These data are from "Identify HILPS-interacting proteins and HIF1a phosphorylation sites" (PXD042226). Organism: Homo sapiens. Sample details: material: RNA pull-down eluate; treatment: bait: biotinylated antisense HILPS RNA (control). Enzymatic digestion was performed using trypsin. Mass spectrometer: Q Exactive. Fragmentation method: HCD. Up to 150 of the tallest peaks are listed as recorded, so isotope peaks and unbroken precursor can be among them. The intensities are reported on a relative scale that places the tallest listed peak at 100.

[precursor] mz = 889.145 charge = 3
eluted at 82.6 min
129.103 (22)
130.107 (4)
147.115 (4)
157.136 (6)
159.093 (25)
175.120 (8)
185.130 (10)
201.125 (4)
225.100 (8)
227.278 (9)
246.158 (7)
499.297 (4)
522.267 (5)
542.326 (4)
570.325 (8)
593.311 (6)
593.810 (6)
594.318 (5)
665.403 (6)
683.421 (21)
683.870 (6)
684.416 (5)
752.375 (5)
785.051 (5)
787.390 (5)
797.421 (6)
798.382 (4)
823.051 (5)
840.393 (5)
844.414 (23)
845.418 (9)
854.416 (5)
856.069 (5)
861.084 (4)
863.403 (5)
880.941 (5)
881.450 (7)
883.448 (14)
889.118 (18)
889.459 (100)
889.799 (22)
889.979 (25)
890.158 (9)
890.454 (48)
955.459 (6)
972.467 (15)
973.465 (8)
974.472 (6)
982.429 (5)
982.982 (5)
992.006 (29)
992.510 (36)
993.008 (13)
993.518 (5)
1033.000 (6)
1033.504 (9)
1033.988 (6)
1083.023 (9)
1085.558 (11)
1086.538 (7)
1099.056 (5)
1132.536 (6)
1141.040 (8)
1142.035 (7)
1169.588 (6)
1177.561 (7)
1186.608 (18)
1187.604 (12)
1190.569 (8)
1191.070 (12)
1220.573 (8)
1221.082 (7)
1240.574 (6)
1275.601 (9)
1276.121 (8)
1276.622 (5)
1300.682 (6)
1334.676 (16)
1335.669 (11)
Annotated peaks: a2 = 157.136, y1 = 175.120, b2 = 185.130, LS internal = 201.125, y2 = 246.158, y4 = 522.267, b6 = 570.325, y5 = 593.311, y10++ = 593.810, b7-H2O = 665.403, b7 = 683.421, b13++ = 683.870, y6 = 787.390, y7 = 844.414, y7 13C = 845.418, y8-NH3 = 955.459, y8 = 972.467, y8 13C = 973.465, y8 13C2 = 974.472, y17++ = 992.006, y17++ 13C = 992.510, y17++ 13C2 = 993.008, y17++ 13C3 = 993.518, y9 = 1085.558, y10-NH3 = 1169.588, y10 = 1186.608, y10 13C = 1187.604
What it could be:
- IAAGEKIPLSQEEITLQGH(cam)AFEAR (confidence 90%)
Mods: carbamidomethylation on H19; Protein's organism: Homo sapiens; Neutral mass: 2664.413 Da; Order taken from the database: I1-A2, A3-K6, P8-E13, F21-E22